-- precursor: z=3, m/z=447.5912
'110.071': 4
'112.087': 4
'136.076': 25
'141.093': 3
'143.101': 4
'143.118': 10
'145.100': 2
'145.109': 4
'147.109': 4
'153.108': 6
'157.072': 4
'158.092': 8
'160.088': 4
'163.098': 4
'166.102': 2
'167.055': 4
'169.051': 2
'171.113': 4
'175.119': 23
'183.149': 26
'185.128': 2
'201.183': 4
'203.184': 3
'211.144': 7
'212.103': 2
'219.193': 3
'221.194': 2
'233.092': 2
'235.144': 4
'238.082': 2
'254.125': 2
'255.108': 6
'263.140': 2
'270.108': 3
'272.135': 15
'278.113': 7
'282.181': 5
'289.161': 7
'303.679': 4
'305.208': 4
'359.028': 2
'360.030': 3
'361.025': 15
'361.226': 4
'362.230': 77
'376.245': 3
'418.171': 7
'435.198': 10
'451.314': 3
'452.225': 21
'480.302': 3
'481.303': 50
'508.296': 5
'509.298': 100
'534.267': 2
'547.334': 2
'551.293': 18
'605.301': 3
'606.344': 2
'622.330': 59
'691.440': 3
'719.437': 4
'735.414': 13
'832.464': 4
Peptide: [+304.2054]-GFPIAVYNR, 99%
Modified residues: an iTRAQ 8-plex tag on the N-terminus
Elemental formula: C56[13C]7H97N16[15N]O15
Precursor mass error: -2.8 ppm
Backbone bonds with an ion: 8 of 8
Protein: 6-phosphogluconate dehydrogenase, decarboxylating (MAE_15220, B0JV10)
Residues whose order the peaks leave open: none
Marked peaks:
  112.087 immonium R-17
  136.076 immonium Y
  143.118 int AV-28
  158.092 y1-17
  171.113 int AV
  175.119 y1
  183.149 int PI-28
  185.128 int IA
  211.144 int PI
  235.144 int VY-28
  263.140 int VY
  272.135 y2-17
  278.113 int YN
  282.181 int PIA
  289.161 y2
  362.230 b1
  435.198 y3-17
  452.225 y3
  481.303 a2
  509.298 b2
  534.267 y4-17
  551.293 y4
  605.301 y5-17
  606.344 b3
  622.330 y5
  691.440 a4
  719.437 b4
  735.414 y6
  832.464 y7

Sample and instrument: Material from Microcystis aeruginosa was analysed. Cells ground in liquid nitrogen, TCA/acetone precipitation, SDT lysis, FASP trypsin digestion, 8-plex iTRAQ labelling, pooled, SCX fractionation into 15 fractions, C18 nanoLC-MS/MS (60 min) on Q Exactive, positive mode, top-10 HCD. Recorded for this sample: strain: FACHB-905; material: cells; medium: BG-11 with varied phosphorus; time: 7 days; mixed conditions: phosphorus 5.4 mg/L (2 replicates), 0.054 mg/L (3 replicates), 0 mg/L (3 replicates); fraction: SCX fraction 5. Proteins were subjected to digestion with trypsin. Recorded with HCD fragmentation (instrument: Q Exactive HF).